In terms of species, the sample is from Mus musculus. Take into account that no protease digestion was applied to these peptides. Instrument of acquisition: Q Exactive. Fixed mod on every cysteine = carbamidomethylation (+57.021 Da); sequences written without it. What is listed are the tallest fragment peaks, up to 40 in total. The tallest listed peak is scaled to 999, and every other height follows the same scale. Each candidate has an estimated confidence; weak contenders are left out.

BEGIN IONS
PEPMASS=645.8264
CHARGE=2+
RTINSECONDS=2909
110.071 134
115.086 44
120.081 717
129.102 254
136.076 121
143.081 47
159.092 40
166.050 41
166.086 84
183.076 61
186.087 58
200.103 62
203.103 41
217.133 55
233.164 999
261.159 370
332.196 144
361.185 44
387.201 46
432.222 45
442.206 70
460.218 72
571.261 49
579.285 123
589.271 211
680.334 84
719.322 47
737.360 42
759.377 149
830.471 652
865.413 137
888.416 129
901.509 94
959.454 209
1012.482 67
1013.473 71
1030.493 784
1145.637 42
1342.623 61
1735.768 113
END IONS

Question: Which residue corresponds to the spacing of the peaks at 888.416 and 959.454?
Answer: The separation is 71.038, consistent with alanine (A) at residue mass 71.037.

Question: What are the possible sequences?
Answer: FIAAEGIHTGQF
Est. probability: 0.99

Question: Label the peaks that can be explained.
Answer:
mz,ion
233.164,a2
1030.493,y10
120.081,immonium F
261.159,b2
589.271,y5
959.454,y9
759.377,y7
332.196,b3
110.071,immonium H
888.416,y8
166.086,y1
1013.473,y10-NH3
1012.482,y10-H2O
186.087,internal GQ
571.261,y5-H2O
143.081,internal AA
115.086,internal AA-CO

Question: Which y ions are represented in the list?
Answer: y1, y5, y7, y8, y9 and y10.

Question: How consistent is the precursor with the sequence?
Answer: Expected m/z 645.8275; deviation -1.7 ppm.